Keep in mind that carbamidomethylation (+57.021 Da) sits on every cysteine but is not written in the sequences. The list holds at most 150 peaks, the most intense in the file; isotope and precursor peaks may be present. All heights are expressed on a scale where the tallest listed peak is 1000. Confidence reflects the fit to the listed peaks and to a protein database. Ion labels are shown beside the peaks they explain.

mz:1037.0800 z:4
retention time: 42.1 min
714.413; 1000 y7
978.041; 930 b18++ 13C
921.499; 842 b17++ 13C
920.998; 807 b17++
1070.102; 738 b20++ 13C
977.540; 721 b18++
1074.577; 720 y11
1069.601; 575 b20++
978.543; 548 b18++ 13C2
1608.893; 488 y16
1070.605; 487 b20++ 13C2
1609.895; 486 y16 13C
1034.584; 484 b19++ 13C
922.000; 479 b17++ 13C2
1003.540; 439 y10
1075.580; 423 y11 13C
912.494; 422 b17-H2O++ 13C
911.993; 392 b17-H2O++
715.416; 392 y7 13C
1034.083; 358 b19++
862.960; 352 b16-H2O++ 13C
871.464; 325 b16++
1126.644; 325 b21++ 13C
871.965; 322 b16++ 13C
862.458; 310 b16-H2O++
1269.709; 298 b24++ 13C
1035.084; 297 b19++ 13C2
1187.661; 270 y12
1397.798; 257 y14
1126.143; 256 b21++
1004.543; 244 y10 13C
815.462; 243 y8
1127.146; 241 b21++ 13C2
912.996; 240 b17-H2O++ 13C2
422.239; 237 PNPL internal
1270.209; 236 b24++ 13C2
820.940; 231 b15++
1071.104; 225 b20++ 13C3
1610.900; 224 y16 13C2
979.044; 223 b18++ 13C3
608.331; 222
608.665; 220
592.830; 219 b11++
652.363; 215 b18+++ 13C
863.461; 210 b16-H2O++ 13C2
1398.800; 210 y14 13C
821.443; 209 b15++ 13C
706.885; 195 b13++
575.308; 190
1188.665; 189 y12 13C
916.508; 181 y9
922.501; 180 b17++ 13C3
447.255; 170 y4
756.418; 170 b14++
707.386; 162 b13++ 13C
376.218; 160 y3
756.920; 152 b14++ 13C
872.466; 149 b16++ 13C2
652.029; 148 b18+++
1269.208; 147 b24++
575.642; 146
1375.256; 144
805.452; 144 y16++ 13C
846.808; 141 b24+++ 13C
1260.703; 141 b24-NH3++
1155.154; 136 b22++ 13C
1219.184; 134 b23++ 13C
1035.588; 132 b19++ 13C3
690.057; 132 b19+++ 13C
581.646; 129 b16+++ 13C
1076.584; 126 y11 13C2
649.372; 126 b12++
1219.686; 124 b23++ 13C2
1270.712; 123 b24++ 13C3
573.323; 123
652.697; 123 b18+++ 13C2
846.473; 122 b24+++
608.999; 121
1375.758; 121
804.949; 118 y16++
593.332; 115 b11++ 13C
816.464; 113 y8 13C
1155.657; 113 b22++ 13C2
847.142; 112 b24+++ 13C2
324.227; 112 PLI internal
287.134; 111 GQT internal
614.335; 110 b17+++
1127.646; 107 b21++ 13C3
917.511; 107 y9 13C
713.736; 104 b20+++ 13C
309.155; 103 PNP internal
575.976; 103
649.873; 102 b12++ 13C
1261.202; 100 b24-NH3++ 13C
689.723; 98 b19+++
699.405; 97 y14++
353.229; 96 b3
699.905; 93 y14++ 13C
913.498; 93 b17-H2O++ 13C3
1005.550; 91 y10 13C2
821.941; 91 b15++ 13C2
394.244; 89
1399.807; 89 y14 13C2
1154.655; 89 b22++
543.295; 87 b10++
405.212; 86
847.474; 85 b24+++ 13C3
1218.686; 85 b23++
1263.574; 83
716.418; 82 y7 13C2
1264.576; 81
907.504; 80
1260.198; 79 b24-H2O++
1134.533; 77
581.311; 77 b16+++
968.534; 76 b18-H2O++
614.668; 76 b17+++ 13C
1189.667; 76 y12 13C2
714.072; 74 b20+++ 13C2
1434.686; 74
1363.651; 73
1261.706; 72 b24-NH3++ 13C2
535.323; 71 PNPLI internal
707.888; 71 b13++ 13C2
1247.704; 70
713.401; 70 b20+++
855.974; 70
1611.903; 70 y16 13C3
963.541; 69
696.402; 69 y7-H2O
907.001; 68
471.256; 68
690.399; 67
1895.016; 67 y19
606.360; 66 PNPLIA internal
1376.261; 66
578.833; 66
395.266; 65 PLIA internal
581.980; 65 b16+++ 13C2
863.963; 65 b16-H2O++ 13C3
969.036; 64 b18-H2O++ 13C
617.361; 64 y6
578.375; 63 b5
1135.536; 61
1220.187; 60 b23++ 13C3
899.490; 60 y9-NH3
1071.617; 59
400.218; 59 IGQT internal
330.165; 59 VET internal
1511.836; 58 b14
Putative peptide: RPVPKPGSEHVIDVETVIIAIGQTPNPLIASTTPGLATQK - 0.99
PTMs: none; Chemical formula: C185H310N50O57; Monoisotopic mass: 4144.2896 Da; Mass error: +0.3 ppm; Cleavages seen: 27 of 39; Protein: Glutamate synthase (NADPH), homotetrameric (Cthe_0372, A3DCD1); Observed mass: 4144.291 Da

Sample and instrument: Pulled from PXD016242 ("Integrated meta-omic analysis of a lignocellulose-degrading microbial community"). Recorded for this sample: organism: SEM1b microbial consortium (Ruminiclostridium thermocellum, Coprothermobacter proteolyticus, Methanothermobacter thermautotrophicus and others); material: cells from culture; medium: spruce cellulose medium; time: 18 h. The protease used was trypsin. Measured on Q Exactive (HCD).